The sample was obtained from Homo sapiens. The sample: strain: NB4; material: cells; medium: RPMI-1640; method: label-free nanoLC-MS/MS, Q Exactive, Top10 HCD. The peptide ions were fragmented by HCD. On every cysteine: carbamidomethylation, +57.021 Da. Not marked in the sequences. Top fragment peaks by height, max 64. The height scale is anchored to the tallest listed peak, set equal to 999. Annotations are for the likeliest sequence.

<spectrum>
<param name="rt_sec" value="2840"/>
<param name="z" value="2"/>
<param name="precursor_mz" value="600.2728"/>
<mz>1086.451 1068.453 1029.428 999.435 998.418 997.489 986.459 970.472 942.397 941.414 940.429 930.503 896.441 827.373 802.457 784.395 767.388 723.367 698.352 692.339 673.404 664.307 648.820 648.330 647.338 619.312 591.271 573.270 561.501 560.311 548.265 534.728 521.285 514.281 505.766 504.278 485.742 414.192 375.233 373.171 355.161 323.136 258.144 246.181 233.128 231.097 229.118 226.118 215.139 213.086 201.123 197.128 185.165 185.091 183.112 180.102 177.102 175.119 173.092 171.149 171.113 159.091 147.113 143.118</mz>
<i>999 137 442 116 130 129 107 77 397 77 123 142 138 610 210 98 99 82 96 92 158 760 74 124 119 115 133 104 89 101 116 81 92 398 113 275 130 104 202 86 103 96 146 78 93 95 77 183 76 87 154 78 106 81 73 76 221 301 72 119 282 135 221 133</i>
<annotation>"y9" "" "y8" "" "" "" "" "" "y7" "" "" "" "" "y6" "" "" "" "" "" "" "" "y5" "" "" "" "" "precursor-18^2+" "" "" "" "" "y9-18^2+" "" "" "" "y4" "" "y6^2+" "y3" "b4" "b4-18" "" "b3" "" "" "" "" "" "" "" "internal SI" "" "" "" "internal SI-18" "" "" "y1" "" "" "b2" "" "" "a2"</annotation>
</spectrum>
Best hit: LGSDYCESIR
Estimated confidence: very high
PTMs: only the fixed ones; Precursor error: +1.8 ppm; Explained intensity: 49%; Bonds covered: 8 of 9; Neutral mass: 1198.531 Da